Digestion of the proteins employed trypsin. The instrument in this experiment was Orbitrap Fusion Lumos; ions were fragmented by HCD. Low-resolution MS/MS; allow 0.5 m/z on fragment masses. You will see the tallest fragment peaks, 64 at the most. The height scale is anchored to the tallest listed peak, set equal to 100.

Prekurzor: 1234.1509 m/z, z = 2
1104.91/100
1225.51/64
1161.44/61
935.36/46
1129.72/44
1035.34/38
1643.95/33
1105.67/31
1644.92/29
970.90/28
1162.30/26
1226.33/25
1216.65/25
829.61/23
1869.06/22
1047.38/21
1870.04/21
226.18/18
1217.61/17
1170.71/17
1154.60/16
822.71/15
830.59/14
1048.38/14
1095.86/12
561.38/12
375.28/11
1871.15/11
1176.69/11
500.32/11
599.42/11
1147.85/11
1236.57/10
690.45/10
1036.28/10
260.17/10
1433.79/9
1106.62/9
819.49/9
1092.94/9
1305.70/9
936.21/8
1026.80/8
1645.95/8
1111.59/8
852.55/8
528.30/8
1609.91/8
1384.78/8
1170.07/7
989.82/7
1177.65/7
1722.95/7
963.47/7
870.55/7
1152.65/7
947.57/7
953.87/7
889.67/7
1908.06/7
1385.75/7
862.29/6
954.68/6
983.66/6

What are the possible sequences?
ALVDEAPKPLKEGATKEEADDIK [almost certain, 99%]

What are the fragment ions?
260.17: y2; 375.28: y3; 500.32: a5; 528.30: b5; 561.38: y5; 599.42: b6; 690.45: y6; 819.49: y7; 822.71: y15²⁺; 889.67: b17²⁺; 935.36: y17²⁺; 947.57: y8; 970.90: y18²⁺; 1035.34: y19²⁺; 1092.94: y20²⁺; 1104.91: b21²⁺; 1161.44: b22²⁺; 1176.69: y11; 1177.65: y11 iso1; 1225.51: precursor-H2O²⁺; 1305.70: y12; 1433.79: y13; 1643.95: y15; 1644.92: y15 iso1; 1869.06: y17; 1870.04: y17 iso1